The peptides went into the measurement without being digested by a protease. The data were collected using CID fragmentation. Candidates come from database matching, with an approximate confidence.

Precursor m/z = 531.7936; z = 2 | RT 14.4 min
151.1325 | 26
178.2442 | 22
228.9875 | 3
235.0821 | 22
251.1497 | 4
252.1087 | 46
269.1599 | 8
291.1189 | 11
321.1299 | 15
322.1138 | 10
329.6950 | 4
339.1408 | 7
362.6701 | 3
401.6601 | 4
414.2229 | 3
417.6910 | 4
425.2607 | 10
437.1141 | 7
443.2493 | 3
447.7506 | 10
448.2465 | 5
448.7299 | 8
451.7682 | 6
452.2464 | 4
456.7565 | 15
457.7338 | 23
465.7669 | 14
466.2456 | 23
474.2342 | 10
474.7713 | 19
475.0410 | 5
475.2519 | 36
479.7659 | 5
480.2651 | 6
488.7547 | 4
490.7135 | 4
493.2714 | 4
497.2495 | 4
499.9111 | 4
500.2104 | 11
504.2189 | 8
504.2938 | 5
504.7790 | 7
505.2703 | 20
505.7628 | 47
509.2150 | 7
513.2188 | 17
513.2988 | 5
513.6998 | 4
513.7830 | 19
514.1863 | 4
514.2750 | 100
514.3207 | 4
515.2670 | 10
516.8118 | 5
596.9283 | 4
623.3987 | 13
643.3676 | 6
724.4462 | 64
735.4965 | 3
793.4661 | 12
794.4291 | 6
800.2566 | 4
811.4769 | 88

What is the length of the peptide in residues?
A total of 9 residues.

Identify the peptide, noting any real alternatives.
NHSTVVRHL, probability 99%

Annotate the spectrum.
mz,ion
269.16,y2
425.26,y3
623.40,y5
724.45,y6
811.48,y7
474.77,y8^2+
252.11,b2
339.14,b3
794.43,b7
466.25,b8^2+
251.15,y2-H2O
793.47,y7-H2O
465.77,y8-H2O^2+
235.08,b2-NH3
321.13,b3-H2O
322.11,b3-NH3
457.73,b8-NH3^2+

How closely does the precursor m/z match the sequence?
Error in ppm: -0.4 (calculated m/z 531.7938).

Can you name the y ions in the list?
y2, y3, y5, y6, y7 and y8.